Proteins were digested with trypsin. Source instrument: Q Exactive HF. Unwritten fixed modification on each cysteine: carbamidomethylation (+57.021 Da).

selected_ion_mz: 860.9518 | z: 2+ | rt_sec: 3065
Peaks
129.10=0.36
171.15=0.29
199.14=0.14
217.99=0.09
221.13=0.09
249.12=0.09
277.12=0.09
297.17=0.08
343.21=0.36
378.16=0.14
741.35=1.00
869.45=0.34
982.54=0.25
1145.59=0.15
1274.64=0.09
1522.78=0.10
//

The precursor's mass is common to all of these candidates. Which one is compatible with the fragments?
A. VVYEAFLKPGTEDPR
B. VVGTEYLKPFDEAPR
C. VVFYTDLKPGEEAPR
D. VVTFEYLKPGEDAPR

D, namely VVTFEYLKPGEDAPR. Matched b and y ions stand at 2 for A, 3 for B, 3 for C and 8 for D.

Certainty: confident
Fragment matches: 171.15 (a2); 199.14 (b2); 221.13 (internal TF-CO); 249.12 (internal TF); 277.12 (internal FE); 343.21 (y3); 378.16 (internal TFE); 741.35 (y7); 869.45 (y8); 982.54 (y9); 1145.59 (y10); 1274.64 (y11); 1522.78 (y13)